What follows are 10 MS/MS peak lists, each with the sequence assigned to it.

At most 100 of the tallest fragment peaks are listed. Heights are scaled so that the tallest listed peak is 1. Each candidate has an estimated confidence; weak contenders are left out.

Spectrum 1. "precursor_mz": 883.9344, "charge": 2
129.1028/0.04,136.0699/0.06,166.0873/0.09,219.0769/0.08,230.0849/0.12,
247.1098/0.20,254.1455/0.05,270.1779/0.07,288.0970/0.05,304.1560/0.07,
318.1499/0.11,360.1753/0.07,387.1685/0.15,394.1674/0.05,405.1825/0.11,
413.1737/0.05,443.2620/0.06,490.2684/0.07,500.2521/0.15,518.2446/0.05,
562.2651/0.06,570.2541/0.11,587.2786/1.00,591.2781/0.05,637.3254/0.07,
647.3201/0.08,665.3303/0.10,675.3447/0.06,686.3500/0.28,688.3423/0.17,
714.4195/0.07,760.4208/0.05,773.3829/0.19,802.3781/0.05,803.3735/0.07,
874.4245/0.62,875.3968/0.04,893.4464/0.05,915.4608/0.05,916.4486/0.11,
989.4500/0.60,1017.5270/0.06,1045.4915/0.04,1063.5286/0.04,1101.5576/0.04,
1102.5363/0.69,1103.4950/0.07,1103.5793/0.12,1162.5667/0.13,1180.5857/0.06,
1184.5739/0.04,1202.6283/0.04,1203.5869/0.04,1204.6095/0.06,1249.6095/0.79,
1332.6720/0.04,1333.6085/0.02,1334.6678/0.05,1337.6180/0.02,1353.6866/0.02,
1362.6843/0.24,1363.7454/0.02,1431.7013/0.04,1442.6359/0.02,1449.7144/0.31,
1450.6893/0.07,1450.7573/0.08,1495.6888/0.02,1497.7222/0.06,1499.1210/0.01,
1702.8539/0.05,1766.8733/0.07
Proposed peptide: VM(ox)ASLFLDTSVPGEER - 99%
Matched peaks: 247.11 -> b2; 304.16 -> y2; 318.15 -> b3; 387.17 -> b4-H2O; 405.18 -> b4; 500.25 -> b5-H2O; 570.25 -> y5-NH3; 587.28 -> y5; 647.32 -> b6-H2O; 665.33 -> b6; 686.35 -> y6; 714.42 -> b7-CH4SO; 760.42 -> b7-H2O; 773.38 -> y7; 874.42 -> y8; 893.45 -> b8; 989.45 -> y9; 1017.53 -> b10-CH4SO; 1063.53 -> b10-H2O; 1102.54 -> y10; 1162.57 -> b11-H2O; 1180.59 -> b11; 1249.61 -> y11; 1334.67 -> b13; 1362.68 -> y12; 1431.70 -> y13-H2O; 1449.71 -> y13

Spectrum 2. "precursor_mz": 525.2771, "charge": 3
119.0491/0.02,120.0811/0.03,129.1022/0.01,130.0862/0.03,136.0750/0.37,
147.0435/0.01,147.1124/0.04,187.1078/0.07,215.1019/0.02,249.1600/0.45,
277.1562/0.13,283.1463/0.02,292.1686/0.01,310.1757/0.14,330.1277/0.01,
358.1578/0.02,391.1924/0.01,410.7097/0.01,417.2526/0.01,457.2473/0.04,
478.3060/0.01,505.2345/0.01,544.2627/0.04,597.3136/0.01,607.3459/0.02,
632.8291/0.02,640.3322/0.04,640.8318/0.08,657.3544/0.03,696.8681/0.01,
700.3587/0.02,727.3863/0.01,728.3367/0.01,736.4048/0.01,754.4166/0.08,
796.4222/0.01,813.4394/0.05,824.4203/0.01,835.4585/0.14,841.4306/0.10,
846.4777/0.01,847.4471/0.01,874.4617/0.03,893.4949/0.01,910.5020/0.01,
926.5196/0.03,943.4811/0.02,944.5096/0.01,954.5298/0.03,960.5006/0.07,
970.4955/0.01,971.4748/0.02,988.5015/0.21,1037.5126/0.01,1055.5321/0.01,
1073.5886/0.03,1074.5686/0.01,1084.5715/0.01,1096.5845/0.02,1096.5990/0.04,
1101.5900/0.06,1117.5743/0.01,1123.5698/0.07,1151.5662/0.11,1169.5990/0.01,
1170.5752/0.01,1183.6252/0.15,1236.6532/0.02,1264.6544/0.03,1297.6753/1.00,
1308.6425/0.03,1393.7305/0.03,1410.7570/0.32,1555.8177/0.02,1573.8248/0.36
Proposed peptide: YLNSWRPSLFYK - 99%
Matched peaks: 120.08 -> F immonium; 129.10 -> y1-H2O; 130.09 -> y1-NH3; 136.08 -> Y immonium; 147.11 -> y1; 249.16 -> a2; 277.16 -> b2; 292.17 -> y2-H2O; 310.18 -> y2; 391.19 -> b3; 410.71 -> b6++; 457.25 -> y3; 544.26 -> internal NSWR; 632.83 -> b10++; 640.33 -> y5-NH3; 640.83 -> y10-NH3++; 657.35 -> y5; 696.87 -> y11-H2O++; 736.40 -> y6-H2O; 754.42 -> y6; 893.49 -> y7-NH3; 910.50 -> y7; 1096.60 -> y8; 1117.57 -> b9; 1183.63 -> y9; 1236.65 -> a10; 1264.65 -> b10; 1297.68 -> y10; 1393.73 -> y11-NH3; 1410.76 -> y11; 1573.82 -> prec

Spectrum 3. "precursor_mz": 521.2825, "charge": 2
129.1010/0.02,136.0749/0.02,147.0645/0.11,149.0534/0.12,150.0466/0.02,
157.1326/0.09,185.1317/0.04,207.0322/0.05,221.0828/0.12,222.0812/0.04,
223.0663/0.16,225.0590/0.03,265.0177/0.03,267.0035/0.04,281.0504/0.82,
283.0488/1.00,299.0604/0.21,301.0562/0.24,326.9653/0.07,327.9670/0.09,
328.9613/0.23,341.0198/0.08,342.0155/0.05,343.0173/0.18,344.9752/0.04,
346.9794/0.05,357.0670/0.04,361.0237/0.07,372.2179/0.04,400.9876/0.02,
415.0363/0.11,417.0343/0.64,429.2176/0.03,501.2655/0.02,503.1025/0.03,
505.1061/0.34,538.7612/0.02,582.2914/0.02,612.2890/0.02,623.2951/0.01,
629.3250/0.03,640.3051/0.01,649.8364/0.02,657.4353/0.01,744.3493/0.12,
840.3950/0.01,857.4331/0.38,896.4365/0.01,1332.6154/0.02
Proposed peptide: AILDQEGPAK - 90%
Matched peaks: 129.10 -> y1-H2O; 157.13 -> a2; 185.13 -> b2; 372.22 -> y4; 429.22 -> y8++; 501.27 -> y5; 612.29 -> y6-NH3; 629.33 -> y6; 744.35 -> y7; 840.40 -> y8-NH3; 857.43 -> y8

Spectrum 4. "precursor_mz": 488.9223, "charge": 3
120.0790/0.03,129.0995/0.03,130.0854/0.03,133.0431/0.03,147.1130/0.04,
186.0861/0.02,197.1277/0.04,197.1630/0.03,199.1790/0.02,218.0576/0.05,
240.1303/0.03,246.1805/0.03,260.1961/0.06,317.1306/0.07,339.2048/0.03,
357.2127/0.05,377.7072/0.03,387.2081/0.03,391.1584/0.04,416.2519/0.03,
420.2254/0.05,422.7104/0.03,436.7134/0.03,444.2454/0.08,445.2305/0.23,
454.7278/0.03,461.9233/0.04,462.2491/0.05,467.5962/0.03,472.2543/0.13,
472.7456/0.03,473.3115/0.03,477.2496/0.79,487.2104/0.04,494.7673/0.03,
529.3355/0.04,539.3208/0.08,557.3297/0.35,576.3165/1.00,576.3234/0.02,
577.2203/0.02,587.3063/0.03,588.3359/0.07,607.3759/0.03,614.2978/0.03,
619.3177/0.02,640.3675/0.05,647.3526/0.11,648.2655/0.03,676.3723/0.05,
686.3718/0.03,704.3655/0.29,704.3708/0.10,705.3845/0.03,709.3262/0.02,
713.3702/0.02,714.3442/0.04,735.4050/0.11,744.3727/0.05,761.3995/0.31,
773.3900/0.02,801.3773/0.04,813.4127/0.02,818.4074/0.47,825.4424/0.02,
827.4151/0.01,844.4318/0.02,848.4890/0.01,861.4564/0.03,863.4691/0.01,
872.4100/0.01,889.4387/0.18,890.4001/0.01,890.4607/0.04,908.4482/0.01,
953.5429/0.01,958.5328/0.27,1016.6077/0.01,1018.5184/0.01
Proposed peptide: KIDSLM(ox)NAVGC(cam)LK - 99%
Matched peaks: 130.09 -> y1-NH3; 133.04 -> C(cam) immonium; 147.11 -> y1; 186.09 -> internal NA; 218.06 -> internal GC(cam); 260.20 -> y2; 317.13 -> internal VGC(cam); 339.20 -> b3-H2O; 357.21 -> b3; 416.25 -> a4; 420.23 -> y3; 436.71 -> b8-NH3++; 444.25 -> b4; 445.23 -> b8++; 477.25 -> y4; 494.77 -> b9++; 529.34 -> a5; 539.32 -> b5-H2O; 557.33 -> b5; 576.32 -> y5; 640.37 -> b6-CH4SO; 647.35 -> y6; 676.37 -> a6; 704.37 -> b6; 744.37 -> y7-NH3; 761.40 -> y7; 801.38 -> b7-NH3; 818.41 -> b7; 825.44 -> b8-CH4SO; 844.43 -> y8-CH4SO; 861.46 -> a8; 872.41 -> b8-NH3; 889.44 -> b8

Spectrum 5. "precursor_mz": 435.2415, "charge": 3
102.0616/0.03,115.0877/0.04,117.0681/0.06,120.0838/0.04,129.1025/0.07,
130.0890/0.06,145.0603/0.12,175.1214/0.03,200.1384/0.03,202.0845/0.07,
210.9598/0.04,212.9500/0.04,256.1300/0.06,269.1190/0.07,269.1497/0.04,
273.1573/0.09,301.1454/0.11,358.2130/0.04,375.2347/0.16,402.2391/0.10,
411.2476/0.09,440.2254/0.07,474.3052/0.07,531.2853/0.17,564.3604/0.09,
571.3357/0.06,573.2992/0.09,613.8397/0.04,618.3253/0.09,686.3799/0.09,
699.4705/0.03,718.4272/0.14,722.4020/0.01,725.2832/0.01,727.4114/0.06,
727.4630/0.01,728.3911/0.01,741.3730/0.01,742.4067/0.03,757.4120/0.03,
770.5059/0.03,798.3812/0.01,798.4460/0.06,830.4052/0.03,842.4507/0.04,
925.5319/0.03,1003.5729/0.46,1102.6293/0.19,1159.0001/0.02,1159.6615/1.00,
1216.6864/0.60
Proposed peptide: SGGVERPFVLSR - 99%
Matched peaks: 117.07 -> a2; 145.06 -> b2; 175.12 -> y1; 202.08 -> b3; 273.16 -> a4; 301.15 -> b4; 358.21 -> y3-NH3; 375.23 -> y3; 474.31 -> y4; 571.34 -> y10-H2O++; 718.43 -> y6; 830.41 -> b8; 1003.57 -> y8; 1102.63 -> y9; 1159.66 -> y10; 1216.69 -> y11

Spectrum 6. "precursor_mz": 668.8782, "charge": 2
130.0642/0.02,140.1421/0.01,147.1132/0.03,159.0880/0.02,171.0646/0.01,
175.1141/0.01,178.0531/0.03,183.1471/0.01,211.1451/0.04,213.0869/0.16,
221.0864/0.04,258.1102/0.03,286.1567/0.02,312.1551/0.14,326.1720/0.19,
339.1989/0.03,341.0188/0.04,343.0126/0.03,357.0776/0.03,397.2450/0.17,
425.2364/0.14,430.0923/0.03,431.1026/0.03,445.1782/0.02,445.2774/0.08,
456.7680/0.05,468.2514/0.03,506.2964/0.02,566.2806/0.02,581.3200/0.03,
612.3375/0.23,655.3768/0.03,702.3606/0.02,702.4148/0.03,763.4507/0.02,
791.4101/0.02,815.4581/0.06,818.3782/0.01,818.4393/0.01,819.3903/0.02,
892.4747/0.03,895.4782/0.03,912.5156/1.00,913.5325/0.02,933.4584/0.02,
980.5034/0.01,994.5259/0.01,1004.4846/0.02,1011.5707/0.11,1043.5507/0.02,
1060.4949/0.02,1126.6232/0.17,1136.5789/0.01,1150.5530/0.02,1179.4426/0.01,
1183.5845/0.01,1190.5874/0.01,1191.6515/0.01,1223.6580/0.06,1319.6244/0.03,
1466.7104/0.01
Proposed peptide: LPDVPLQELGQK - 99%
Matched peaks: 147.11 -> y1; 183.15 -> a2; 211.15 -> b2; 213.09 -> internal PD; 258.11 -> internal QE; 312.16 -> internal PDV; 326.17 -> b3; 397.25 -> a4; 425.24 -> b4; 445.28 -> y4; 456.77 -> y8++; 506.30 -> y9++; 612.34 -> y11++; 815.46 -> y7; 892.47 -> b8; 895.48 -> y8-NH3; 912.52 -> y8; 1011.57 -> y9; 1126.62 -> y10; 1223.66 -> y11

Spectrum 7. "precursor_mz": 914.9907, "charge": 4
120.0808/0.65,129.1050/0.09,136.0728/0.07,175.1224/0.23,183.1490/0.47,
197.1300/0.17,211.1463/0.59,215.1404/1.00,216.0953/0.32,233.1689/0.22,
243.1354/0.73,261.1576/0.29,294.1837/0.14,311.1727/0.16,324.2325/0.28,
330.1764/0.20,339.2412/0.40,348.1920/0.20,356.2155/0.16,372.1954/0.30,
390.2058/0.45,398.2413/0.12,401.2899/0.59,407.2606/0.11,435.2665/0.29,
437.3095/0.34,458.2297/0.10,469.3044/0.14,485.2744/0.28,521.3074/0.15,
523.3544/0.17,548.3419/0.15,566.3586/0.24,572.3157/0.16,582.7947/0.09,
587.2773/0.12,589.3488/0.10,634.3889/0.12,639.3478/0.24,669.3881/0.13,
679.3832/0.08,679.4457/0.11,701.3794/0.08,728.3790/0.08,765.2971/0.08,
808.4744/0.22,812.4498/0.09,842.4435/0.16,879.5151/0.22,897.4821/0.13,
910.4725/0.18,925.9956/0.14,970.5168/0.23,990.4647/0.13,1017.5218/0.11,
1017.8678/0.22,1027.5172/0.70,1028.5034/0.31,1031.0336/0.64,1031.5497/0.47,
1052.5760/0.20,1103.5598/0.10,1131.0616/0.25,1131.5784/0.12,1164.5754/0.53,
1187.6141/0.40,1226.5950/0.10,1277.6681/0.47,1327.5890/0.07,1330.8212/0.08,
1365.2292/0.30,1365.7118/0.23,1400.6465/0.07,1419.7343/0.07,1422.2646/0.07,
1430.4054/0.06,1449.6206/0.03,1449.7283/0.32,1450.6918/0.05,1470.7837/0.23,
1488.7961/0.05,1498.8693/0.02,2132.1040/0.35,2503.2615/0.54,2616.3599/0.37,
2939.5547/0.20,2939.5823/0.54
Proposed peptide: EIFLSQPILLELEAPLKIC(cam)GDIHGQYYDLLR - 99%
Matched peaks: 120.08 -> F immonium; 136.07 -> Y immonium; 175.12 -> y1; 183.15 -> internal PI-CO; 211.15 -> internal PI; 215.14 -> a2; 243.14 -> b2; 339.24 -> internal PLK; 348.19 -> internal FLS; 372.20 -> b3-H2O; 390.21 -> b3; 401.29 -> y3; 469.30 -> internal ILLE; 485.27 -> b4-H2O; 566.36 -> internal PILLE; 572.32 -> b5-H2O; 582.79 -> y9++; 639.35 -> y10++; 679.38 -> y5; 679.45 -> internal PILLEL; 842.44 -> y6; 910.47 -> y23+++; 970.52 -> y7; 1027.52 -> y8; 1031.03 -> y17++; 1131.06 -> y19++; 1164.58 -> y9; 1187.61 -> y20++; 1277.67 -> y10; 1365.23 -> y23++; 1449.73 -> y12; 2132.10 -> y18; 2503.26 -> y21; 2616.36 -> y22; 2939.58 -> y25

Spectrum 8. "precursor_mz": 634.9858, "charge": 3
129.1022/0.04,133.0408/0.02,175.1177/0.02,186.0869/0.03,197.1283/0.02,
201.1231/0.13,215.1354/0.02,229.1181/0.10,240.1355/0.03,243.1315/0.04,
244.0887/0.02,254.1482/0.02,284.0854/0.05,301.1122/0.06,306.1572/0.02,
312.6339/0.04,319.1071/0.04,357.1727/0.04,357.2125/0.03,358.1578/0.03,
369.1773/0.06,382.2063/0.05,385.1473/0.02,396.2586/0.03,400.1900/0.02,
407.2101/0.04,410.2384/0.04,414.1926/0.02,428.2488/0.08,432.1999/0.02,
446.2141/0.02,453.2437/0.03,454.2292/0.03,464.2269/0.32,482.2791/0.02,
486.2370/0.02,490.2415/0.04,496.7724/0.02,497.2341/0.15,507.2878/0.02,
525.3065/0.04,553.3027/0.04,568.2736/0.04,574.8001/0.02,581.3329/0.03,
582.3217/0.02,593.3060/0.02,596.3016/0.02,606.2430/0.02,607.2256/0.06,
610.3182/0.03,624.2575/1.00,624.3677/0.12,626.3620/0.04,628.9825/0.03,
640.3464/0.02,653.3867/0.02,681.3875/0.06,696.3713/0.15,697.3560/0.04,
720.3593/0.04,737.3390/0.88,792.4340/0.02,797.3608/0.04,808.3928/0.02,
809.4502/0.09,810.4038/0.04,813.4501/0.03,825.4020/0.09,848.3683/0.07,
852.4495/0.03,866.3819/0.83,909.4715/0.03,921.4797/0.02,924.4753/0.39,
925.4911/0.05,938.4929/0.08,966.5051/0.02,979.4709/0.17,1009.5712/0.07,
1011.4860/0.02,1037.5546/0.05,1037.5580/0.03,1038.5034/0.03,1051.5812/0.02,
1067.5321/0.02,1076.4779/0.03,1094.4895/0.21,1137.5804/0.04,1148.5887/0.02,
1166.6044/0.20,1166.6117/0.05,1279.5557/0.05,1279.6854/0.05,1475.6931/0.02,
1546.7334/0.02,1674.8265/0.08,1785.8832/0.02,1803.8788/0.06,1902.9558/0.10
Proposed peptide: VEKAPVGQDLEIC(cam)GTMR - 99%
Matched peaks: 175.12 -> y1; 186.09 -> internal GQ; 197.13 -> internal PV; 201.12 -> a2; 229.12 -> b2; 243.13 -> internal LE; 254.15 -> b5-H2O++; 301.11 -> internal GQD; 306.16 -> y2; 312.63 -> y5++; 319.11 -> internal C(cam)GT; 357.17 -> internal QDL; 357.21 -> b3; 358.16 -> internal DLE; 369.18 -> y6++; 382.21 -> internal PVGQ; 396.26 -> internal KAPV; 407.21 -> y3; 410.24 -> b4-H2O; 428.25 -> b4; 446.21 -> y4-H2O; 454.23 -> b9-NH3++; 464.23 -> y4; 490.24 -> y8++; 497.23 -> internal PVGQD; 507.29 -> b5-H2O; 525.31 -> b5; 574.80 -> b11-H2O++; 606.24 -> y5-H2O; 607.23 -> y5-NH3; 610.32 -> internal PVGQDL; 624.26 -> y5; 624.37 -> b6; 628.98 -> prec-H2O+++; 640.35 -> b12++; 681.39 -> b7; 720.36 -> b13++; 737.34 -> y6; 792.43 -> b8-NH3; 809.45 -> b8; 848.37 -> y7-H2O; 866.38 -> y7; 924.48 -> b9; 979.47 -> y8; 1009.57 -> a10; 1037.56 -> b10; 1076.48 -> y9-H2O; 1094.49 -> y9; 1148.59 -> b11-H2O; 1166.60 -> b11; 1279.56 -> y11; 1279.69 -> b12; 1475.69 -> y13; 1546.73 -> y14; 1674.83 -> y15; 1785.88 -> y16-H2O; 1803.88 -> y16

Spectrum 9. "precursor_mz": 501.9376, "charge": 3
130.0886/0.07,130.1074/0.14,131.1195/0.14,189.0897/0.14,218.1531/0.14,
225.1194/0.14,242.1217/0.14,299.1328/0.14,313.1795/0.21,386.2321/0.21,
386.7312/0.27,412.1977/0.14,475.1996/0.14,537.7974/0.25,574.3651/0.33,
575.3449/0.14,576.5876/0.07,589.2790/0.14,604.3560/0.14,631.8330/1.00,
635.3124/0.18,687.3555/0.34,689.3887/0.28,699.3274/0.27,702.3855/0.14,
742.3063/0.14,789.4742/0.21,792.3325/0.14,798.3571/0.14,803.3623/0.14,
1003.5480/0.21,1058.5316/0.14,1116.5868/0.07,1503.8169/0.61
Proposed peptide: LQSTASQVDDLKAK - 90%
Matched peaks: 130.09 -> y1-NH3; 189.09 -> internal ST; 218.15 -> y2; 225.12 -> b2-NH3; 537.80 -> y10++; 574.37 -> y5; 631.83 -> y12++; 635.31 -> b12-NH3++; 687.36 -> y13-NH3++; 689.39 -> y6; 699.33 -> b7-NH3; 1003.55 -> y9; 1503.82 -> prec

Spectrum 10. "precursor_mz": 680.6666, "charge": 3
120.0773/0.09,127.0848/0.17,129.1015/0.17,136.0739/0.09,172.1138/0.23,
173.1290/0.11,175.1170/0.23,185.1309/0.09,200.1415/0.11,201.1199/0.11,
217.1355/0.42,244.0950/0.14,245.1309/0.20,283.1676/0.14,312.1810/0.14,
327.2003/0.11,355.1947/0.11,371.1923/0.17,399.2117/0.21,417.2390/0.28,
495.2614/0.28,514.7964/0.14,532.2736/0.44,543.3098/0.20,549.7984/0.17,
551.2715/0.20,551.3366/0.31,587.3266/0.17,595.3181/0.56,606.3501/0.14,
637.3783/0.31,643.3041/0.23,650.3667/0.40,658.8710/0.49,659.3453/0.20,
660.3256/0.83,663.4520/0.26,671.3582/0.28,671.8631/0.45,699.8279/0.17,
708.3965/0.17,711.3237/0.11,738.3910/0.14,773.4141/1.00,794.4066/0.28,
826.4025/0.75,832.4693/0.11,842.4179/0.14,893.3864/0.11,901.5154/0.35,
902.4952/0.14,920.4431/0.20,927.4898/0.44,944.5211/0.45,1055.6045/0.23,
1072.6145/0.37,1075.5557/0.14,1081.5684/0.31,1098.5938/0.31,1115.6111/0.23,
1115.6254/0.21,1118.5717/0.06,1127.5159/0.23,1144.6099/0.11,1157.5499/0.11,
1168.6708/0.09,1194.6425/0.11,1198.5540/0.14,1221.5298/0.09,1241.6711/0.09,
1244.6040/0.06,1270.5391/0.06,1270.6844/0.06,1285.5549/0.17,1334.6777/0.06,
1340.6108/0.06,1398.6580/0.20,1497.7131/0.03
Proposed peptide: LSSTPGVISAFSTM(ox)M(ox)SVHR - 99%
Matched peaks: 173.13 -> a2; 175.12 -> y1; 201.12 -> b2; 312.18 -> y2; 371.19 -> b4-H2O; 699.83 -> y12++; 794.41 -> y15-CH4SO++; 826.40 -> y15++; 893.39 -> y7; 920.44 -> y17++; 1127.52 -> y9; 1198.55 -> y10; 1285.55 -> y11; 1398.66 -> y12; 1497.71 -> y13

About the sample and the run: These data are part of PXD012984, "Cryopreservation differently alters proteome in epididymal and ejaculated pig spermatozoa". Sample: Sus scrofa domesticus. Experimental condition: material: spermatozoa. Digestion was done with trypsin. These spectra were measured on TripleTOF 5600.